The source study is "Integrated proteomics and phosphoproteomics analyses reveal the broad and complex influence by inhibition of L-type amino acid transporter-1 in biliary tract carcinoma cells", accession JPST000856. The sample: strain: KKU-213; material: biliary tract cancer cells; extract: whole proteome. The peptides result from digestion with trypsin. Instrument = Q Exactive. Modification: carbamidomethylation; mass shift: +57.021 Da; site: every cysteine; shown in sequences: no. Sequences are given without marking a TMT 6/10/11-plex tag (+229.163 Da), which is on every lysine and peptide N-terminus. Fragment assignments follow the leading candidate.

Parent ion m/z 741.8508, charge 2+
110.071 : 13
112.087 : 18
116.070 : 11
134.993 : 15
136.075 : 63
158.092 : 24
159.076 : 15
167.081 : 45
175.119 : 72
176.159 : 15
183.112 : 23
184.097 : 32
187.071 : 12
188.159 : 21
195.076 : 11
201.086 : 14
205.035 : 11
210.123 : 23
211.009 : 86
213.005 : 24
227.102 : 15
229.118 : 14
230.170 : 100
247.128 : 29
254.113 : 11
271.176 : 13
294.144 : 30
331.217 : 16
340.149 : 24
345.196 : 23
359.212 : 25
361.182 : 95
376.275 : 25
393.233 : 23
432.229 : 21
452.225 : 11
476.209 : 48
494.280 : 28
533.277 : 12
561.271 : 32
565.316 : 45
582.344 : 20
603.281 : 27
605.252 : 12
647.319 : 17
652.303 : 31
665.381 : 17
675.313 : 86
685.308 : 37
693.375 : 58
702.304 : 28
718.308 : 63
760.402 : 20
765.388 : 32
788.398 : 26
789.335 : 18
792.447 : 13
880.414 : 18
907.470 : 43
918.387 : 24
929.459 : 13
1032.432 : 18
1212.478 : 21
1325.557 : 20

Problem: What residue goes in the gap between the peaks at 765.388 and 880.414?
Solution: The step is 115.026; aspartate (D) has residue mass 115.027 and matches it.

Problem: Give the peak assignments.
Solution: 765.388 [y6], 880.414 [y7], 359.212 [b1], 603.281 [b3], 718.308 [b4], 918.387 [b6], 1032.432 [b7], 271.176 [y2-NH3], 331.217 [a1], 112.087 [imm R-NH3], 136.075 [imm Y], 230.170 [intact tag]

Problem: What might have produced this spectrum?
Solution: EEDDAENYRL (0.99)